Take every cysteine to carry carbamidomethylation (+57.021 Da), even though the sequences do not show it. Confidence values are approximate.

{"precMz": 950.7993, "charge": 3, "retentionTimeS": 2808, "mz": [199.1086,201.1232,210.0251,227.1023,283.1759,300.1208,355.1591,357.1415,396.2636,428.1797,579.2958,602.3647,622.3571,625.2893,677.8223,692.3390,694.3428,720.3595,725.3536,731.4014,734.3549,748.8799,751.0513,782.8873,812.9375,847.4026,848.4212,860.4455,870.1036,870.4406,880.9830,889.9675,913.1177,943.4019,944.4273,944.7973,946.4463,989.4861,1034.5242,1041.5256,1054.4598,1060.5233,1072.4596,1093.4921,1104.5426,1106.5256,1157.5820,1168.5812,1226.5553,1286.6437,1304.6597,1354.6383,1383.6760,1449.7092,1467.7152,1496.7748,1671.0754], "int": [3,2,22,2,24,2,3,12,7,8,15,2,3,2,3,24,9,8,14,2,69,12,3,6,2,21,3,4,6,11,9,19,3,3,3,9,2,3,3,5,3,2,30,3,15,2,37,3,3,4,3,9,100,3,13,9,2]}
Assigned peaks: 602.3647 = y5; 731.4014 = y6; 860.4455 = y7; 989.4861 = y8; 1060.5233 = y9; 1157.5820 = y10; 579.2958 = y10^2+; 1286.6437 = y11; 1383.6760 = y12; 692.3390 = y12^2+; 1496.7748 = y13; 748.8799 = y13^2+; 812.9375 = y14^2+; 889.9675 = y16^2+; 1104.5426 = y21^2+; 1168.5812 = y22^2+; 1304.6597 = y26^2+; 870.1036 = y26^3+; 913.1177 = y27^3+; 300.1208 = b3; 357.1415 = b4; 428.1797 = b5; 943.4019 = b11; 1072.4596 = b12; 1354.6383 = b15; 677.8223 = b15^2+; 1467.7152 = b16; 734.3549 = b16^2+; 782.8873 = b17^2+; 847.4026 = b18^2+; 625.2893 = b7-H2O; 1054.4598 = b12-H2O; 1449.7092 = b16-H2O; 725.3536 = b16-H2O^2+; 944.7973 = p-H2O^3+; 199.1086 = internal-EP-CO; 227.1023 = internal-EP; 283.1759 = internal-PGK; 396.2636 = internal-PGKL; 622.3571 = internal-PGKLPE; 870.4406 = y26^3+ 13C
What it could be:
* (ac)-AEGGASKGGGEEPGKLPEPAEEESQVLR [0.99]
PTMs: acetylation on the N-terminus | Formula: C119H192N34O47 | Monoisotopic mass: 2849.3679 Da | Precursor mass error: +2.9 ppm | Protein's organism: Homo sapiens | Precursor neutral mass: 2849.376 Da

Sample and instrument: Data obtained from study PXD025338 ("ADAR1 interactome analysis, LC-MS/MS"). Source organism: Homo sapiens. Sample conditions: strain: HEK-293T; material: cells. Digestion protease: trypsin. Note that the data were acquired on Q Exactive with HCD fragmentation.